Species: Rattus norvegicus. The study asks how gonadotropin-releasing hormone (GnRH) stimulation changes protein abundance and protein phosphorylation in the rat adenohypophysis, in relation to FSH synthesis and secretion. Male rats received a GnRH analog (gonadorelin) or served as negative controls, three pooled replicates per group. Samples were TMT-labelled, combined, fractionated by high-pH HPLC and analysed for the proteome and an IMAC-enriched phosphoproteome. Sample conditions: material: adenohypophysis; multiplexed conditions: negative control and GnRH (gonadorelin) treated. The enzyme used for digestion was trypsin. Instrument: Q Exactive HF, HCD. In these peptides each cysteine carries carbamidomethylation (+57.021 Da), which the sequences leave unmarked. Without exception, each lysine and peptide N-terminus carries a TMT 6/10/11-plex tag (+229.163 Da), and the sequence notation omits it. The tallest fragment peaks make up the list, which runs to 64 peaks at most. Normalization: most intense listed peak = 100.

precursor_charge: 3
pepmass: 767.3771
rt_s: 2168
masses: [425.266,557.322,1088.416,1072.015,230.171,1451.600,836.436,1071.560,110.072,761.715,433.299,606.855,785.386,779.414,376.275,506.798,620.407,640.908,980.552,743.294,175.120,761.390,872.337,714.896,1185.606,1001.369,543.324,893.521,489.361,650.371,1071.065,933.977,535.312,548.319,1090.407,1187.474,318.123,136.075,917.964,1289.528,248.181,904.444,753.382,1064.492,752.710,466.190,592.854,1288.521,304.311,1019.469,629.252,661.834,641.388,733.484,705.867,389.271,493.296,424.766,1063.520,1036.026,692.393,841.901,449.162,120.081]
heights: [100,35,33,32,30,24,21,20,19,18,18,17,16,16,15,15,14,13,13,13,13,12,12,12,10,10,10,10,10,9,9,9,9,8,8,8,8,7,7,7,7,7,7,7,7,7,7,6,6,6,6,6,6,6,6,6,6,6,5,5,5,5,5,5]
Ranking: {"KFDYTVSEENYMCR": 0.99}
PTMs: only the fixed ones
Formula: C95[13C]8H156N22[15N]2O31S2
Monoisotopic mass: 2299.1019 Da
Error: +3.3 ppm
Share of listed intensity explained: 54%
Backbone bonds with an ion: 10 of 13
Protein match: Glucosamine 6-phosphate N-acetyltransferase (Gnpnat1, A6KDZ8)
Taxon: Rattus norvegicus
Observed mass: 2299.109 Da
Ion assignments:
imm. F	120.08
imm. Y	136.08
y1	175.12
whole tag	230.17
y2-NH3	318.12
b3 2+	425.27
y3-NH3	449.16
y3	466.19
b4 2+	506.80
b5-H2O 2+	548.32
b5 2+	557.32
b6 2+	606.86
y4	629.25
b7 2+	650.37
b8 2+	714.90
y5	743.29
b9 2+	779.41
b10 2+	836.44
y6	872.34
b11 2+	917.96
y7	1001.37
b13 2+	1063.52
y8	1088.42
y9	1187.47
y10	1288.52
y10 M+1	1289.53
y11	1451.60